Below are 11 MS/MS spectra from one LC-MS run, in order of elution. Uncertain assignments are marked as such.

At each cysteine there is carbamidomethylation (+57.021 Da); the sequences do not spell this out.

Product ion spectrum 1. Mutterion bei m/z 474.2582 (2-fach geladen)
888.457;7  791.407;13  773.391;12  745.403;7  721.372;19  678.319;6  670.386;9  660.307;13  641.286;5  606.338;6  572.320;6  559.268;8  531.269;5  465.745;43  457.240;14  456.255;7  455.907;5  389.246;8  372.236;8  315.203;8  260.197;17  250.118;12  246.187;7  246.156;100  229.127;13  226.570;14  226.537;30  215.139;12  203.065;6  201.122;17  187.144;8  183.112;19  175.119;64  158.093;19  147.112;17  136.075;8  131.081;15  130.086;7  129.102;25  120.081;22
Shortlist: {"RLCETLR": "favoured, 80%"}
Peaks accounted for: y1 175.12; y3 389.25; y5 678.32; y6 791.41; b4 559.27; b5 660.31; b6 773.39; y1-NH3 158.09; a4 531.27; precursor-NH3²⁺ 465.75

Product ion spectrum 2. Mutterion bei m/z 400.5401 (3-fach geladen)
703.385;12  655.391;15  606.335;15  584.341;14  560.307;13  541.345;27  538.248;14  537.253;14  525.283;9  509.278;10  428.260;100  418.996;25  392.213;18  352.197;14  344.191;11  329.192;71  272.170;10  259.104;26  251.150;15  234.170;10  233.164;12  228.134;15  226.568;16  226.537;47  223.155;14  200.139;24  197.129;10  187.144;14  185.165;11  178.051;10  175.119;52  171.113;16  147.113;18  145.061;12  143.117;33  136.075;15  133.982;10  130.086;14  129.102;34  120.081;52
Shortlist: unassigned
Some peaks fit a peptide that may have been co-isolated: GSNIVGPR, charge 2, m/z 400.22; its peaks: b2 145.06; y1 175.12; b3 259.10; y2 272.17; y3 329.19; y4 428.26; y5 541.35; y6 655.39

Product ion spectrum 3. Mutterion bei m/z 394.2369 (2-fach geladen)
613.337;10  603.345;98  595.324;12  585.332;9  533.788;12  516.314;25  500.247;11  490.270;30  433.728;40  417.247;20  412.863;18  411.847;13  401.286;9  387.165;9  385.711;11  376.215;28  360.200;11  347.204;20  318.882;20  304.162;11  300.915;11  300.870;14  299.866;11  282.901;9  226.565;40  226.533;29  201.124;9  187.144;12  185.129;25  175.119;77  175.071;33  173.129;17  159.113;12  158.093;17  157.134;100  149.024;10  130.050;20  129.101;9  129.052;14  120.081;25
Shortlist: {"ALSVIER": "probable, 90%"}
Backbone bonds with an ion: 5 of 6
Peaks accounted for: y1 175.12; y2 304.16; y3 417.25; y4 516.31; y5 603.35; b2 185.13; y1-NH3 158.09; y5-H2O 585.33; a2 157.13; LS-CO internal 173.13; LS internal 201.12

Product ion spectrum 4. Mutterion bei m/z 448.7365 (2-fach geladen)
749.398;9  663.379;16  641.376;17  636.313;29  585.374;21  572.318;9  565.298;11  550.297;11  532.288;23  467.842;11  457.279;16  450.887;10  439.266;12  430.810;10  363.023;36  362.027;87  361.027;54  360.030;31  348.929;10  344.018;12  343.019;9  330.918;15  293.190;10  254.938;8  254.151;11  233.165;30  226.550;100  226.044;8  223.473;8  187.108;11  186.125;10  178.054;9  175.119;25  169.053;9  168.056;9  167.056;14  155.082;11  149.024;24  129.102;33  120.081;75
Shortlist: no peptide assigned

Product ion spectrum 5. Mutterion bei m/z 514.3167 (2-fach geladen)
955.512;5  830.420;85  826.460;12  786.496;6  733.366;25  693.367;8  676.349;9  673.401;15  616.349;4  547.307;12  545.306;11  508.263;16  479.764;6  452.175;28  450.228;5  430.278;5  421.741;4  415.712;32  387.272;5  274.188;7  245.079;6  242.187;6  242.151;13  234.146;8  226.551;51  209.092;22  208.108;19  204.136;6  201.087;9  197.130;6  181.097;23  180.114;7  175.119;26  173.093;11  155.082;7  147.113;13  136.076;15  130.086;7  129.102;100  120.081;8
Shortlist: {"AGLLKDALAR": "probable, 90%"}
Backbone bonds with an ion: 5 of 9
Peaks accounted for: y1 175.12; y4 430.28; y5 545.31; y6 673.40; b3 242.15

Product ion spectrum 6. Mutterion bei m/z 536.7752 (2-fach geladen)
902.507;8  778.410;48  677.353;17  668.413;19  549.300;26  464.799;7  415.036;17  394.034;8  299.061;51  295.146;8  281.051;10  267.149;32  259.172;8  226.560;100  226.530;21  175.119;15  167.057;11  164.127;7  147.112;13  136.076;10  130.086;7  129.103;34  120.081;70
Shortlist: {"FFTQSSSIR": "probable, 90%"}
Backbone bonds with an ion: 4 of 8
Peaks accounted for: y1 175.12; y5 549.30; y6 677.35; y7 778.41; b2 295.15; a2 267.15; immonium F 120.08

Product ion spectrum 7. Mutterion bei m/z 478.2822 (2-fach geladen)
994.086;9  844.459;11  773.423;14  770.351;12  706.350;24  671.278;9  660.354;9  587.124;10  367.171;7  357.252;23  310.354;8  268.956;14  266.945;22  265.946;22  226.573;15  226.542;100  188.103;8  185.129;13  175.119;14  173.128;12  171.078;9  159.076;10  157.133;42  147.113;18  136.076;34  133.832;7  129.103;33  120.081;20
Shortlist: unidentified

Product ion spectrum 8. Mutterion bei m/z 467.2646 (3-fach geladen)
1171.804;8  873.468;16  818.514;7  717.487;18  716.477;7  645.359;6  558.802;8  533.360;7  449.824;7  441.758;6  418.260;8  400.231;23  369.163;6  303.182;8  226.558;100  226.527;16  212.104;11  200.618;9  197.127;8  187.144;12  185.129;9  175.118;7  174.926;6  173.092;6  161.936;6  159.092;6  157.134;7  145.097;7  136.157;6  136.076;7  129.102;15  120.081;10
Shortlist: {"LAVDKDLEEIVR": "probable, 90%"}
Backbone bonds with an ion: 5 of 11
Peaks accounted for: y1 175.12; y5 645.36; y7 873.47; y9²⁺ 558.80; b2 185.13; a2 157.13

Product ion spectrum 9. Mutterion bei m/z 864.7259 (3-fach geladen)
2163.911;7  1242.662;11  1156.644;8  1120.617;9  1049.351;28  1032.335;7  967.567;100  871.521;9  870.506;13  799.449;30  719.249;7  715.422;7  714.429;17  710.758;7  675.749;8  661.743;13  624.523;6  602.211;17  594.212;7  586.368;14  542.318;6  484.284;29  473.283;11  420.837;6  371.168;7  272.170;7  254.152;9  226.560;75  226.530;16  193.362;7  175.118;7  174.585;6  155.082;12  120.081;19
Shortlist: no peptide assigned

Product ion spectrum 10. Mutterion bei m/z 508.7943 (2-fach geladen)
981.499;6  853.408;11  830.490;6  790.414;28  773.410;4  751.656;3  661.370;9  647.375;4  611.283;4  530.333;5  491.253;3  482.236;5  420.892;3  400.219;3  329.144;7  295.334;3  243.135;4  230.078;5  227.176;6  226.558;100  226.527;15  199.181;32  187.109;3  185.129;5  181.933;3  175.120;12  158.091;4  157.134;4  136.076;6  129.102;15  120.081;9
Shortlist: {"LIEMLIER": "probable, 85%"}
Backbone bonds with an ion: 4 of 7
Peaks accounted for: y1 175.12; y4 530.33; y5 661.37; y6 790.41; b2 227.18; y1-NH3 158.09; y3-NH3 400.22; a2 199.18
Further peaks fit a co-eluting peptide: VNDVIKEIESYGR, charge 3, m/z 507.93; its peaks: b3 329.14; y4 482.24; y5 611.28; y7 853.41; y8 981.50

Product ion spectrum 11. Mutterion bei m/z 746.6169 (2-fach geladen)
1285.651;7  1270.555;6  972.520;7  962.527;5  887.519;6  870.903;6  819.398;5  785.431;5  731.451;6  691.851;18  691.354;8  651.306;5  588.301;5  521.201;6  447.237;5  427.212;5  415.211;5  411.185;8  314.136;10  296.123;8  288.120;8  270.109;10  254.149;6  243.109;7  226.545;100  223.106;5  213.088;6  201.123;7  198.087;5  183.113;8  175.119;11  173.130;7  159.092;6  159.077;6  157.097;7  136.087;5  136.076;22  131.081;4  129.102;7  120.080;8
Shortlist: no peptide assigned

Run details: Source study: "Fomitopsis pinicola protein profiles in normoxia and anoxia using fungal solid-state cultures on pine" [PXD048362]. The biological material was derived from Fomitopsis pinicola. Enzyme: trypsin. Data were collected on Orbitrap Exploris 480.